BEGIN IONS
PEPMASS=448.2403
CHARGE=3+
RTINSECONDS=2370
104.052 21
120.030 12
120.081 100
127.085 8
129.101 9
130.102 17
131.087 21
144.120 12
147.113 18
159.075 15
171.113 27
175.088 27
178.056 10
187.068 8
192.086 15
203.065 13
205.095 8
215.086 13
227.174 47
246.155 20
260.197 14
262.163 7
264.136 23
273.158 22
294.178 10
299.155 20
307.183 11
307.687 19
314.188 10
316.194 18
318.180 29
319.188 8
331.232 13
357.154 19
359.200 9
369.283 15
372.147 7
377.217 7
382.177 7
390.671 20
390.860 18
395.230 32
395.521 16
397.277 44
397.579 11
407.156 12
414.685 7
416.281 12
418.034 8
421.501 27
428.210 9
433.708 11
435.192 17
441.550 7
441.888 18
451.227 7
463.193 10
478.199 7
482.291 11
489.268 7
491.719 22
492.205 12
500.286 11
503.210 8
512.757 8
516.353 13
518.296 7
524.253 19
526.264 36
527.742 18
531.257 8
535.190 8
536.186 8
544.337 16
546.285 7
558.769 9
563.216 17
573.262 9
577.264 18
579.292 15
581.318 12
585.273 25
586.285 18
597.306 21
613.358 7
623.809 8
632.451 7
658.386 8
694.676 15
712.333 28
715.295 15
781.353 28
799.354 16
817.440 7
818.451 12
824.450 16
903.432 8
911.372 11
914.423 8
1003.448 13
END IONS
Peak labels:
m/z 147.113: y1 +K
m/z 294.178: y2 +F
m/z 395.230: y3 +T
m/z 526.264: y4 +M
m/z 597.306: y5 +A
m/z 299.155: y5²⁺
m/z 712.333: y6 +D
m/z 799.354: y7 +S
m/z 1003.448: y9 +GF
m/z 558.769: y10²⁺ +L
m/z 227.174: b2 +LL
m/z 397.277: b4 +LG
m/z 544.337: b5 +F
m/z 817.440: b8 +SDA
m/z 129.101: y1-H2O
m/z 377.217: y3-H2O
m/z 579.292: y5-H2O
m/z 781.353: y7-H2O
m/z 613.358: b6-H2O
m/z 369.283: a4
m/z 516.353: a5
m/z 318.180: internal LGF
m/z 407.156: internal GFSD
m/z 104.052: imm(M)
m/z 120.081: imm(F)
Suggested sequence: LLLGFSDAMTFK (50%) or ILLGFSDAMTFK (50%)
These differ only by I and L, which have the same mass.
Observed mass: 1341.699 Da

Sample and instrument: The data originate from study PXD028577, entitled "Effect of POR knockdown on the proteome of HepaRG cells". Sample species: Homo sapiens. Proteomic effects of CRISPR/Cas9-mediated POR knockdown in the human hepatic cell line HepaRG were studied. Two independent POR knockdown lines were compared with a vector control line using label-free LC-MS/MS, with three biological replicates each. Experimental condition: strain: HepaRG; material: differentiated HepaRG cells; genotype: vector control. Proteins were digested with trypsin. Note that the instrument was 6550 iFunnel Q-TOF LC/MS.